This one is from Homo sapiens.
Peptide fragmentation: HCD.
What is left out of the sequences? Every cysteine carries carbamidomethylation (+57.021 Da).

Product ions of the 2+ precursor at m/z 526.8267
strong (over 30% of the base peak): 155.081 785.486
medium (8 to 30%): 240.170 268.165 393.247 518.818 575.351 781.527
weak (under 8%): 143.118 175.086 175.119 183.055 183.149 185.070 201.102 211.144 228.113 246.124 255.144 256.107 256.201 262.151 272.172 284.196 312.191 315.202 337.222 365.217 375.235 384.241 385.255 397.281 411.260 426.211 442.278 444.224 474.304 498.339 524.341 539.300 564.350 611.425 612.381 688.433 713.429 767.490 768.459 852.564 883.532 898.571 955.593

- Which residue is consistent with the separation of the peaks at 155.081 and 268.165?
  Between the peaks lies a gap of 113.084, matching leucine or isoleucine (L/I), for which the residue mass is 113.084.

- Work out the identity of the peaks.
  y7 785.49
b2 155.08
b3 268.17
y5 575.35
y7^2 393.25
a3 240.17
y9 955.59
internal IP-CO 183.15
y6 688.43
y1 175.12
internal IP 211.14
y3 375.24
y7-NH3 768.46
y4 474.30
internal PIT 312.19
internal PITV 411.26
y8 898.57
y7-H2O^2 384.24
internal PITVL 524.34
b4 365.22
y2 262.15
a4 337.22

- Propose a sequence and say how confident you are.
  PGIPITVLSR
P(correct): 0.99

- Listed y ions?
  y1, y2, y3, y4, y5, y6, y7, y8 and y9.

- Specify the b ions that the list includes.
  b2, b3 and b4.

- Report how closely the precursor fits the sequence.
  The calculated value is m/z 526.8268, and the resulting error is -0.1 ppm.